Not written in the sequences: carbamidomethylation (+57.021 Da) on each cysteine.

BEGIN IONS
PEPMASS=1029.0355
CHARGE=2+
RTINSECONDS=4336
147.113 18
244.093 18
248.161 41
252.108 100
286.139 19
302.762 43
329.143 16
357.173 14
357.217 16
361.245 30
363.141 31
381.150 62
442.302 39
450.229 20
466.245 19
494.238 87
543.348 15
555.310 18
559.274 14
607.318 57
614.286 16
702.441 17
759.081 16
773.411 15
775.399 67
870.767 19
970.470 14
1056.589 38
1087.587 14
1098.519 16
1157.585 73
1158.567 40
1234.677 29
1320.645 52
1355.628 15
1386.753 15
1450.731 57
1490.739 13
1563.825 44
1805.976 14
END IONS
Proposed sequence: HNEIITDFQEQVEILTK
Estimated probability: 99%
PTMs: none
Chemical formula: C91H145N23O31
Precursor error: +4.3 ppm
Share of listed intensity explained: 55%
Bonds covered: 12 of 16
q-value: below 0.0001
Taxon: Drosophila melanogaster
Measured neutral mass: 2056.056 Da
Marked peaks: y1 at 147.113; NE internal at 244.093; y2 at 248.161; b2 at 252.108; y3 at 361.245; b3-H2O at 363.141; b3 at 381.150; b4 at 494.238; b5 at 607.318; b10++ at 614.286; y6 at 702.441; y13-H2O++ at 773.411; b8 at 970.470; y9 at 1087.587; b9 at 1098.519; y10 at 1234.677; b11 at 1355.628; y12 at 1450.731; y13 at 1563.825; y15 at 1805.976

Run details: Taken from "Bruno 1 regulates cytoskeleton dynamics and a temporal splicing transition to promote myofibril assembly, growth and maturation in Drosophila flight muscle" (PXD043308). The sample derives from Drosophila melanogaster. Dissected flight muscle (30 flies per sample) processed with iST kit (trypsin); peptides separated on 25 cm C18 nanoLC column, 100 min gradient; Q Exactive HF, data-dependent top-10 acquisition, label-free. Enzymatic digestion was performed using trypsin. The fragmentation method was HCD, and the measurements were made on Q Exactive HF.